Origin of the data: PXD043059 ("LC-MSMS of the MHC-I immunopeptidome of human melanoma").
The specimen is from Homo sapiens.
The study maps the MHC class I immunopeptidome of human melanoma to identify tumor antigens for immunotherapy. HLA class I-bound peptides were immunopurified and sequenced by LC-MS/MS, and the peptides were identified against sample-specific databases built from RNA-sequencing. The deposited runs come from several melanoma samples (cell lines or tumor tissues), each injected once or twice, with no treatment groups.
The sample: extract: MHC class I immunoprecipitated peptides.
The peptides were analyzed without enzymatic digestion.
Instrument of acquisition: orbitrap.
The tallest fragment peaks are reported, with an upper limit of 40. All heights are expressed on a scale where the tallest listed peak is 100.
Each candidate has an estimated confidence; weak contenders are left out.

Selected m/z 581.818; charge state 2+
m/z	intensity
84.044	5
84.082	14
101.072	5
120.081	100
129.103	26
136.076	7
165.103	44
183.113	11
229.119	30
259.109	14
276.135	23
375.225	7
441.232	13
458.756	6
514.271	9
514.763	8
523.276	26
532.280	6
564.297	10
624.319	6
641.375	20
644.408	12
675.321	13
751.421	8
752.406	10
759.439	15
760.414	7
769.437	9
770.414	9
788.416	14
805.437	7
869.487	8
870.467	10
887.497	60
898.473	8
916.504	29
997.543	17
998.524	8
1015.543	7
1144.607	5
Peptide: FQQDRIKEV - 0.99
PTMs: none | Calculated mass: 1161.6142 Da | Taxon: Homo sapiens | Neutral mass: 1161.621 Da
Fragment matches:
84.044	5	E-H2O immonium
84.082	14	K-NH3 immonium
101.072	5	Q immonium
120.081	100	F immonium
129.103	26	unknown
136.076	7	unknown
165.103	44	unknown
183.113	11	unknown
229.119	30	y2-H2O
259.109	14	b2-NH3
276.135	23	b2
375.225	7	y3
441.232	13	unknown
458.756	6	b7 2+
514.271	9	b8-H2O 2+
514.763	8	b8-NH3 2+
523.276	26	b8 2+
532.280	6	unknown
564.297	10	unknown
624.319	6	unknown
641.375	20	unknown
644.408	12	y5
675.321	13	b5
751.421	8	unknown
752.406	10	unknown
759.439	15	y6
760.414	7	a6
769.437	9	unknown
770.414	9	unknown
788.416	14	b6
805.437	7	unknown
869.487	8	y7-H2O
870.467	10	y7-NH3
887.497	60	y7
898.473	8	unknown
916.504	29	b7
997.543	17	y8-H2O
998.524	8	y8-NH3
1015.543	7	unknown
1144.607	5	unknown